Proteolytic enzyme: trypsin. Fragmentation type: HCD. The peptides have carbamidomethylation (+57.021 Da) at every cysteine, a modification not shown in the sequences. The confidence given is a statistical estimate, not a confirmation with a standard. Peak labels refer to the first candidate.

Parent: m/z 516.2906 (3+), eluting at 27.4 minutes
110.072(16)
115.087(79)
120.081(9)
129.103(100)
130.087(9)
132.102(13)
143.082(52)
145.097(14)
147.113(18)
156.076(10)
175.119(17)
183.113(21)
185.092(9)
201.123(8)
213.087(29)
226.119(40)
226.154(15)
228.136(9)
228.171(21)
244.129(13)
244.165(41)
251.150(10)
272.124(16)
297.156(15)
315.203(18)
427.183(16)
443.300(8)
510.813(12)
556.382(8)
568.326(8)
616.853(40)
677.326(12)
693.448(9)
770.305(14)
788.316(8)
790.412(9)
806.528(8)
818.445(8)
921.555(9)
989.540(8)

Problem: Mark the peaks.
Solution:
147.113,y1
244.165,y2
315.203,y3
443.300,y4
556.382,y5
693.448,y6
806.528,y7
921.555,y8
510.813,y9^2
568.326,y10^2
616.853,y11^2
143.082,b1
244.129,b2
129.103,y1-18
130.087,y1-17
226.154,y2-18
226.119,b2-18
297.156,b3-18
115.087,a1
185.092,internal-PD-28
213.087,internal-PD
251.150,internal-LH
427.183,internal-PDVD
677.326,internal-PDVDLH
110.072,H immonium

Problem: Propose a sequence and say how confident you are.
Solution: [Carbamyl]-VTAPDVDLHLKAPK (confidence 0.99)